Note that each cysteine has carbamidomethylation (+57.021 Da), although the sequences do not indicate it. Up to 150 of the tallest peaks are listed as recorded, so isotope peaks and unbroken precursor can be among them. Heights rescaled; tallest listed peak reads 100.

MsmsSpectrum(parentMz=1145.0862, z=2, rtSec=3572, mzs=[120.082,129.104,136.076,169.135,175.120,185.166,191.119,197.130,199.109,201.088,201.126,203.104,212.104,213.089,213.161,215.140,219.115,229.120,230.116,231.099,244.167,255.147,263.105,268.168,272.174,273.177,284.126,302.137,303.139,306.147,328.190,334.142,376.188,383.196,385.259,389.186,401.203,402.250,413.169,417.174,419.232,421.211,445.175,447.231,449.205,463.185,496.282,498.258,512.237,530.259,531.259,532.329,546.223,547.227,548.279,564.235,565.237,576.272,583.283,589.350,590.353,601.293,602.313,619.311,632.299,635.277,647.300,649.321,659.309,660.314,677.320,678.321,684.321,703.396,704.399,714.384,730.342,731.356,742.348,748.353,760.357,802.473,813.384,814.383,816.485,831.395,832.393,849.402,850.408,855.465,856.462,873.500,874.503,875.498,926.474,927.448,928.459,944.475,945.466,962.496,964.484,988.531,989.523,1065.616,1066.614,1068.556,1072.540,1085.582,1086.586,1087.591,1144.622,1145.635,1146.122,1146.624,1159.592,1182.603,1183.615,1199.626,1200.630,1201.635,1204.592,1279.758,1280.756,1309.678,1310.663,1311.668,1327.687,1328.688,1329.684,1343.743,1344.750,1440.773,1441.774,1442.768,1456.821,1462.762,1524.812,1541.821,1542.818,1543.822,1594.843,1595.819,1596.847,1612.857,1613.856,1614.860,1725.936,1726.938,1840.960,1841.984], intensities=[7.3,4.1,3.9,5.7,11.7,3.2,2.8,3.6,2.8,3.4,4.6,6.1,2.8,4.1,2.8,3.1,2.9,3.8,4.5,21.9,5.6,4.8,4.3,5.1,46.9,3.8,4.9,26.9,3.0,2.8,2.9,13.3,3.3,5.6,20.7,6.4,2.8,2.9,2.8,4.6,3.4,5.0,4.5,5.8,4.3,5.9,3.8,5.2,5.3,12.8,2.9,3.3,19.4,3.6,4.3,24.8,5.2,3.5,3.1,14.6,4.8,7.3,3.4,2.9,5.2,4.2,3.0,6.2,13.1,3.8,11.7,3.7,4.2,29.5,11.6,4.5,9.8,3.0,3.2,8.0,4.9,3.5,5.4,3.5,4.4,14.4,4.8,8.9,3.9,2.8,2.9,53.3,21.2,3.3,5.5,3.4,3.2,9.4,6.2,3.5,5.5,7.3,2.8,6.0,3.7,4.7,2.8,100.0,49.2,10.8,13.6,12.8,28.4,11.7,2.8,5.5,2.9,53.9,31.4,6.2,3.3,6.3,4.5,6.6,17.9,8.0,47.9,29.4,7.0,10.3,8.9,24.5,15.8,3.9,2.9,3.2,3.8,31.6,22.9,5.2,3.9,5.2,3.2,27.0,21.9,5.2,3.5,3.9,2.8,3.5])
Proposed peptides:
1. TEAFDIATLQNPDGINGFIPR [tentative, 50%]
2. TEAFDIATLQNPDGINGFLPR [tentative, 50%]
These differ only by I and L, which have the same mass.
Measured neutral mass: 2288.158 Da
Peak assignments for the first candidate:
120.082 Imm-F
175.120 y1
191.119 int. AF-CO
197.130 int. TL-H2O
201.088 int. EA
201.126 int. DI-CO
203.104 a2
212.104 int. NP
213.089 b2-H2O
215.140 int. TL
219.115 int. AF
229.120 int. DI
231.099 b2
255.147 y2-NH3
263.105 int. FD
272.174 y2
273.177 y2 iso1
284.126 b3-H2O
302.137 b3
303.139 b3 iso1
334.142 int. AFD
376.188 int. FDI
383.196 int. PDGI
385.259 y3
401.203 int. DIAT
421.211 a4
449.205 b4
463.185 int. EAFD
532.329 y4
546.223 b5-H2O
547.227 b5-H2O iso1
564.235 b5
565.237 b5 iso1
589.350 y5
590.353 y5 iso1
649.321 a6
659.309 b6-H2O
660.314 b6-H2O iso1
677.320 b6
678.321 b6 iso1
703.396 y6
704.399 y6 iso1
730.342 b7-H2O
748.353 b7
816.485 y7
831.395 b8-H2O
832.393 b8-H2O iso1
849.402 b8
850.408 b8 iso1
873.500 y8
874.503 y8 iso1
944.475 b9-H2O
962.496 b9
988.531 y9
1068.556 y10-NH3
1072.540 b10-H2O
1085.582 y10
1086.586 y10 iso1
1087.591 y10 iso2
1182.603 y11-NH3
1183.615 y11-NH3 iso1
1199.626 y11
1200.630 y11 iso1
1201.635 y11 iso2
1204.592 b11
1309.678 y12-H2O
1310.663 y12-NH3
1311.668 y12-NH3 iso1
1327.687 y12
1328.688 y12 iso1
1329.684 y12 iso2
1440.773 y13
1441.774 y13 iso1
1442.768 y13 iso2
1541.821 y14
1542.818 y14 iso1
1543.822 y14 iso2
1594.843 y15-H2O
1595.819 y15-NH3
1612.857 y15
1613.856 y15 iso1
1614.860 y15 iso2
1725.936 y16
1726.938 y16 iso1
1840.960 y17

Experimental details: Organism: Homo sapiens. Fragmentation: HCD.